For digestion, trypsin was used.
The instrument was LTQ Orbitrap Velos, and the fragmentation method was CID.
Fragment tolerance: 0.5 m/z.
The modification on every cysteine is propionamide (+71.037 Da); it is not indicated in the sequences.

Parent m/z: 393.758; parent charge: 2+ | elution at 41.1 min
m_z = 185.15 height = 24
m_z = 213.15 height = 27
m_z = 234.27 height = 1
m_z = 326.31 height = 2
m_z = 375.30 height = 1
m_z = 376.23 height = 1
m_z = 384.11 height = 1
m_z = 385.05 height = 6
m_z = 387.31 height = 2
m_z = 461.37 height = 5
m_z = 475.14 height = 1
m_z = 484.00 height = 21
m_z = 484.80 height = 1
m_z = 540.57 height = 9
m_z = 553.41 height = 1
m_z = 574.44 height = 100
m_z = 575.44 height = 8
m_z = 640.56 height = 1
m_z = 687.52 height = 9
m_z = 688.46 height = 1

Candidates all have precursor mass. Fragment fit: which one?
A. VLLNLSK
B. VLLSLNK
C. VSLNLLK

A, peptide VLLNLSK. Ion types: b and y; matched: 8 for A, 6 for B and 2 for C.

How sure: 90%
Competing matches: VILNLSK (prob. 5%)
Peaks accounted for (top candidate):
a(2)	185.15
b(2)	213.15
p-H2O++	385.05
y(4)	461.37
b(5)	553.41
y(5)	574.44
y(5) isotope	575.44
y(6)	687.52
y(6) isotope	688.46